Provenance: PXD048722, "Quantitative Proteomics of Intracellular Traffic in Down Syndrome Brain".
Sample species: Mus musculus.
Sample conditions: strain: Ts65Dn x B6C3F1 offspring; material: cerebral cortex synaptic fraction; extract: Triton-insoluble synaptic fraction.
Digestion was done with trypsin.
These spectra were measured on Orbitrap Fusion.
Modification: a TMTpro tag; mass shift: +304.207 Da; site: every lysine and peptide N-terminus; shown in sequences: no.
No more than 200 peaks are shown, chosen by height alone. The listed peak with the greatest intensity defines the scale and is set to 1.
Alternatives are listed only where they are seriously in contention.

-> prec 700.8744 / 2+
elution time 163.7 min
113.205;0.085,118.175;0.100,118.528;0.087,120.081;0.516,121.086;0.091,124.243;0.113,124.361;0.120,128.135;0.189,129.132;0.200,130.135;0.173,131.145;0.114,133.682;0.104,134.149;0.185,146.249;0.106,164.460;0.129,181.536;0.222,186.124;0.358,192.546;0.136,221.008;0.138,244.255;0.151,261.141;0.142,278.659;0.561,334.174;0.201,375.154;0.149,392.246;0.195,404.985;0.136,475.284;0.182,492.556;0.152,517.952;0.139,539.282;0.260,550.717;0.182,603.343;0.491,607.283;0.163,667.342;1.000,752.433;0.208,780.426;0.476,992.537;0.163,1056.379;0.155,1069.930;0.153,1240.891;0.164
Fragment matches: 392.246 b1; 539.282 b2; 667.342 b3; 780.426 b4; 475.284 b2-CH4SO; 603.343 b3-CH4SO; 992.537 b6-CH4SO; 752.433 a4; 120.081 imm(F); 128.135 reporter; 129.132 reporter; 130.135 reporter; 131.145 reporter; 134.149 reporter; 121.086 imm(F) iso1
Sequence: SM(ox)QLFENVI (prob. 98%)
PTMs: oxidation on M2
Share of listed intensity explained: 52%
Cleavages seen: 4 of 8
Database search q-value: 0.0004
Observed mass: 1399.734 Da